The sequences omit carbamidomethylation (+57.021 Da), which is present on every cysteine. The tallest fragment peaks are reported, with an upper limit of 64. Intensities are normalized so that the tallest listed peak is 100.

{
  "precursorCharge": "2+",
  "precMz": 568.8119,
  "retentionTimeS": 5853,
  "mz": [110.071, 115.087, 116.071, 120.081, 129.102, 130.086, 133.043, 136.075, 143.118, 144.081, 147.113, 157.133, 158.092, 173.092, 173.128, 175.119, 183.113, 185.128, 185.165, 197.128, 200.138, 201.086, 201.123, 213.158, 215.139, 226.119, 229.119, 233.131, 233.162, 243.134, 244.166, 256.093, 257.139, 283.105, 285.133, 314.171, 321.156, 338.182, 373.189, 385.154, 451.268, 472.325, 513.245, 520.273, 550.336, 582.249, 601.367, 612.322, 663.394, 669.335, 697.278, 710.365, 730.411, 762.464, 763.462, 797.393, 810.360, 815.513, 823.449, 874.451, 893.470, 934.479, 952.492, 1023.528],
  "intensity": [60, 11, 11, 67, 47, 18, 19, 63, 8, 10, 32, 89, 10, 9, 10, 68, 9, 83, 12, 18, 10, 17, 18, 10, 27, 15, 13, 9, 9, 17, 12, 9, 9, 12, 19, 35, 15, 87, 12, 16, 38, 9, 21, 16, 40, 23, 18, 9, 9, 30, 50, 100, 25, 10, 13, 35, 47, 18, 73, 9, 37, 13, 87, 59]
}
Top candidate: LAELCVLYR (99%)
Mods: only the fixed ones
Elemental formula: C51H85N13O14S
Calculated mass: 1135.6060 Da
Precursor error: +2.9 ppm
Explained intensity: 54%
Bond coverage: 8 of 8
Source protein: DNA polymerase alpha subunit B (Pola2, P33611)
Protein positions: 27-35
Measured neutral mass: 1135.609 Da
Residues whose order the peaks leave open: none
What each peak is:
133.043 → C(cam) immonium
136.075 → Y immonium
157.133 → a2
158.092 → y1-NH3
173.092 → int AE-CO
175.119 → y1
185.128 → b2
185.165 → int VL-CO
201.086 → int AE
213.158 → int VL
215.139 → int EL-CO
243.134 → int EL
314.171 → b3
321.156 → y2-NH3
338.182 → y2
373.189 → int LCV
451.268 → y3
550.336 → y4
710.365 → y5
823.449 → y6
934.479 → y7-H2O
952.492 → y7
1023.528 → y8

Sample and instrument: The sample comes from Mus musculus. Protease: trypsin. Tandem mass spectra were obtained on Orbitrap Exploris 480 by means of HCD fragmentation.